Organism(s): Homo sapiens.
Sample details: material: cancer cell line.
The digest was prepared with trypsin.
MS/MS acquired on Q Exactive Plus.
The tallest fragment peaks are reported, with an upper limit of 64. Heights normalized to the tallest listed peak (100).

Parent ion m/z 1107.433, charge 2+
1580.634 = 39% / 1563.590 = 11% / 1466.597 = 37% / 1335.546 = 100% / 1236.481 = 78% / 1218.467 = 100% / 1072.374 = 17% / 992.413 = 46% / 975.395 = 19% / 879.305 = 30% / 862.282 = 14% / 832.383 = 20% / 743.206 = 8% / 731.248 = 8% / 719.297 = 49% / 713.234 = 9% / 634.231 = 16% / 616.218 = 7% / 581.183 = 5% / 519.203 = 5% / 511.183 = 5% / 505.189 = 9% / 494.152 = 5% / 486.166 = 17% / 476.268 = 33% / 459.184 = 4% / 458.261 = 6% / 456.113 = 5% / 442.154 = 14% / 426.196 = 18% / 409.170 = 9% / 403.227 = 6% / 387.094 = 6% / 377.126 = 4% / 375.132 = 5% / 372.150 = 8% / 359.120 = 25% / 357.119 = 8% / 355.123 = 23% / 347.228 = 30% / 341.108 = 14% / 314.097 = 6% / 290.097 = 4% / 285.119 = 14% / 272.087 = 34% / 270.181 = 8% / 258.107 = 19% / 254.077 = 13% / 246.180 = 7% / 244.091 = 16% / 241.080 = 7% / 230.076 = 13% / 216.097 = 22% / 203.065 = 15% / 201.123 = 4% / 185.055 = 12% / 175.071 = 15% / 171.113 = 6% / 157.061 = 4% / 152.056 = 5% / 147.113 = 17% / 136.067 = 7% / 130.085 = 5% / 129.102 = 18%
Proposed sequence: DSSSQENMVEDC[Carbamidomethyl]LY[Phospho]ETVK [99%]
Mods: carbamidomethylation on C12 and phosphorylation on Y14 | Chemical formula: C86H137N22O40PS2 | Calculated mass: 2212.8541 Da | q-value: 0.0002 | Source protein: Phosphoprotein associated with glycosphingolipid-enriched microdomains 1 (PAG1, Q9NWQ8) | Observed mass: 2212.851 Da | Residues whose order the peaks leave open: D1-S2, E10-D11
Assigned peaks:
mz,ion
147.11,y1
246.18,y2
347.23,y3
476.27,y4
719.30,y5
832.38,y6
992.41,y7
1236.48,y9
1335.55,y10
1466.60,y11
1580.63,y12
203.07,b2
290.10,b3
377.13,b4
505.19,b5
634.23,b6
879.31,b8
129.10,y1-H2O
130.09,y1-NH3
458.26,y4-H2O
975.40,y7-NH3
1218.47,y9-H2O
1563.59,y12-NH3
185.06,b2-H2O
272.09,b3-H2O
359.12,b4-H2O
616.22,b6-H2O
731.25,b7-NH3
862.28,b8-NH3
175.07,a2
201.12,int(TV)
216.10,int(SQ)
244.09,int(EN)
258.11,int(QE)
357.12,int(LY[Phospho])
372.15,int(QEN)
375.13,int(ENM)
459.18,int(SQEN)
486.17,int(LY[Phospho]E)